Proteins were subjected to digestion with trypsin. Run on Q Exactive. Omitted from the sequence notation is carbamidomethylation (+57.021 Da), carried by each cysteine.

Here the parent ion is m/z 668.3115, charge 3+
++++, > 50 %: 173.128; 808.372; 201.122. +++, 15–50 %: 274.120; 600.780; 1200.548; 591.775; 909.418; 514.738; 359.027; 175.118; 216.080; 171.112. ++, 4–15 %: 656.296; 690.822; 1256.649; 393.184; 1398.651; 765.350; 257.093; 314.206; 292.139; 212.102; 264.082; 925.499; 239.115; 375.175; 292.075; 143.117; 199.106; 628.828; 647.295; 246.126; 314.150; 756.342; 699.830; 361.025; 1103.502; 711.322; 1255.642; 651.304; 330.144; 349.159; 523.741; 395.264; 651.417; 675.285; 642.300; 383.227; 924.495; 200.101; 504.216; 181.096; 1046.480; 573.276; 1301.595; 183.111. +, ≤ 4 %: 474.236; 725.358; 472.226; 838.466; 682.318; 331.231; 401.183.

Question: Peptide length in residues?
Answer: It contains 18 residues.

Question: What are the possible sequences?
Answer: TVLCMPTPGHTPGGVCYR 99%

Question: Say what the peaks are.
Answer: a2 = 173.128 | y7 = 808.372 | b2 = 201.122 | int. LC = 274.120 | y11++ = 600.780 | y11 = 1200.548 | y11-H2O++ = 591.775 | y8 = 909.418 | y9-H2O++ = 514.738 | y1 = 175.118 | int. PT-CO = 171.112 | y13-H2O++ = 690.822 | int. TPGH = 393.184 | y13 = 1398.651 | y14++ = 765.350 | b3 = 314.206 | int. PGH = 292.139 | int. PGG = 212.102 | int. CM-CO = 264.082 | int. HT = 239.115 | int. CM = 292.075 | int. PT = 199.106 | int. LC-CO = 246.126 | y14-H2O++ = 756.342 | y13++ = 699.830 | y10 = 1103.502 | y6 = 711.322 | y12++ = 651.304 | int. MPT = 330.144 | y9++ = 523.741 | y12-H2O++ = 642.300 | int. PT-H2O = 181.096 | y9 = 1046.480 | y12 = 1301.595 | b2-H2O = 183.111 | b4 = 474.236

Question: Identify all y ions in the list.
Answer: y1, y6, y7, y8, y9, y10, y11, y12, y13 and y14.

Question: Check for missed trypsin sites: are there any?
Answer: No, none.

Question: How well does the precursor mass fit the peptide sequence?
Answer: Expected m/z 668.3147; deviation -4.8 ppm.

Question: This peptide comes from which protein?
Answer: Putative Hydrolase with N-terminal DNA-binding domain (NITMOv2_4601, A0A0K2GJ50), residues 191 to 208.